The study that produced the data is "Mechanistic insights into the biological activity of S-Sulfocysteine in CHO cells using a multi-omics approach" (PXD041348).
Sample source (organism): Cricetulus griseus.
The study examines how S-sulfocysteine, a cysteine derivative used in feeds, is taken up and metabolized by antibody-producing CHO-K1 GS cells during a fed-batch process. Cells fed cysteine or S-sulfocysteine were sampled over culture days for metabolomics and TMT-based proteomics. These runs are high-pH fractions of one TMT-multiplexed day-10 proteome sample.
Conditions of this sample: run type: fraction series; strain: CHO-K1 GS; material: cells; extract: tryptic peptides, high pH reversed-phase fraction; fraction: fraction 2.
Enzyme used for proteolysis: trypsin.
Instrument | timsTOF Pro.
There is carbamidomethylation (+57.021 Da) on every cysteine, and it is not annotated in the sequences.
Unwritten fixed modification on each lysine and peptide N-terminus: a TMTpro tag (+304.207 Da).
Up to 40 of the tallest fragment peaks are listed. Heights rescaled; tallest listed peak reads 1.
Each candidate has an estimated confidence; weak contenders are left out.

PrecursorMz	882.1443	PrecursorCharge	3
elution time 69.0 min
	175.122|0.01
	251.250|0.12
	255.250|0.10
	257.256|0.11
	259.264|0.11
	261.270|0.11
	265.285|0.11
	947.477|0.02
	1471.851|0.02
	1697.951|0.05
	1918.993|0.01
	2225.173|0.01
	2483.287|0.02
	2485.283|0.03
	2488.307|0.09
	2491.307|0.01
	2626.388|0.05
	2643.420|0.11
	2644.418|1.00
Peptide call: DAQQAEPEGQEKPSPAVVR
Probability: 60%
Labelled peaks: y1 175.122, b6 947.477, y11 1471.851, y13 1697.951, y18 2225.173, precursor 2644.418